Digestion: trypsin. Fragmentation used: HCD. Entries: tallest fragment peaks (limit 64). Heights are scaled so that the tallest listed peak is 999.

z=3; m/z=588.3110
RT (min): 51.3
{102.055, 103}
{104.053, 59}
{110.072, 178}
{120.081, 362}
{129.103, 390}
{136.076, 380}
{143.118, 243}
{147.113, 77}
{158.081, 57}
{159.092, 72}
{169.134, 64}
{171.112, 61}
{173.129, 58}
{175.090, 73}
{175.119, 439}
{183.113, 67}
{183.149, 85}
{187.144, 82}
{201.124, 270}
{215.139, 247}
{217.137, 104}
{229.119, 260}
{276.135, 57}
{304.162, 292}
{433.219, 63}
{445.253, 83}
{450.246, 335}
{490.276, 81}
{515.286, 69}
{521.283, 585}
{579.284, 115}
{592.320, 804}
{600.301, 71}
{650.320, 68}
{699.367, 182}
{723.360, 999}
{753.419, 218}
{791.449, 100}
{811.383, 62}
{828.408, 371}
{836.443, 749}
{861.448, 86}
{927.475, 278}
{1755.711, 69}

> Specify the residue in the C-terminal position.
R (arginine).

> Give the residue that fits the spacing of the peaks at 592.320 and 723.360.
The observed gap, 131.040, agrees with the residue mass of methionine (M), 131.040.

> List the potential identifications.
VEKIDNEVLMAAFQR
Match confidence: secure

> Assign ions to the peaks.
723.36 [y_6], 592.32 [y_5], 836.44 [y_7], 521.28 [y_4], 175.12 [y_1], 828.41 [b_7], 120.08 [immonium F], 450.25 [y_3], 927.48 [b_8], 201.12 [a_2], 229.12 [b_2], 699.37 [b_6], 102.06 [immonium E], 433.22 [y_3-NH3], 811.38 [b_7-NH3], 104.05 [immonium M], 276.14 [internal FQ]

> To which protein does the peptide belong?
Protein mono-ADP-ribosyltransferase PARP9 (PARP9, Q8IXQ6, Homo sapiens), residues 671 to 685.

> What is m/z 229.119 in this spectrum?
The ion observed at m/z 229.119 is b_2. It represents the first 2 residues (VE), charge 1+.

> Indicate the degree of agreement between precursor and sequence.
With a calculated m/z of 588.3101, the error comes to +1.6 ppm.

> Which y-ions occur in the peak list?
y1, y3, y4, y5, y6 and y7.